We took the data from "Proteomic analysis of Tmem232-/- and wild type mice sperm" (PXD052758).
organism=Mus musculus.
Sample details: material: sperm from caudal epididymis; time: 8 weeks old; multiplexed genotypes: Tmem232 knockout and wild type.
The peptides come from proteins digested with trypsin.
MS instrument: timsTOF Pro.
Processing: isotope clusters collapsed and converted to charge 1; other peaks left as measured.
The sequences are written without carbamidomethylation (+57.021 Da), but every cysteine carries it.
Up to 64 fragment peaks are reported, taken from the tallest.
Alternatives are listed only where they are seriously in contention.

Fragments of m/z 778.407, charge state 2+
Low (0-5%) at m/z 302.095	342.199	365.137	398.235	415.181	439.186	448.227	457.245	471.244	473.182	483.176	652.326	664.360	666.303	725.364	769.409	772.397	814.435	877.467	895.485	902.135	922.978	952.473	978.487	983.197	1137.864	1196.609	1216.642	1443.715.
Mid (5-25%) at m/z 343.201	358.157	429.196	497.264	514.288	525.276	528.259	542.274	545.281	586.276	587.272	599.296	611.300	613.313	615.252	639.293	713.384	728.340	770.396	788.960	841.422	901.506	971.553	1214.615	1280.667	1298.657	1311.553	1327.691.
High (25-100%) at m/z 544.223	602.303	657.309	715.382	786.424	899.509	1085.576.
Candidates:
1. IDLEDALALGPSWR (0.99)
Molecular formula: C70H110N18O22 | Calculated mass: 1554.8042 Da | Explained intensity: 66% | Bonds covered: 10 of 13 | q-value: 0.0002 | Protein's organism: Mus musculus | Order not shown by the fragments: I1-D2, S12-R14
Interpreted peaks: 342.199 = b3, 429.196 = LEDA internal, 448.227 = y3, 471.244 = b4, 528.259 = y4-NH3, 545.281 = y4, 586.276 = b5, 599.296 = y11-NH3(2+), 602.303 = y5, 639.293 = b6-H2O, 657.309 = b6, 664.360 = y12(2+), 715.382 = y6, 769.409 = precursor-H2O(2+), 770.396 = b7, 786.424 = y7, 841.422 = b8, 899.509 = y8, 1085.576 = y10, 1196.609 = y11-H2O, 1214.615 = y11, 1327.691 = y12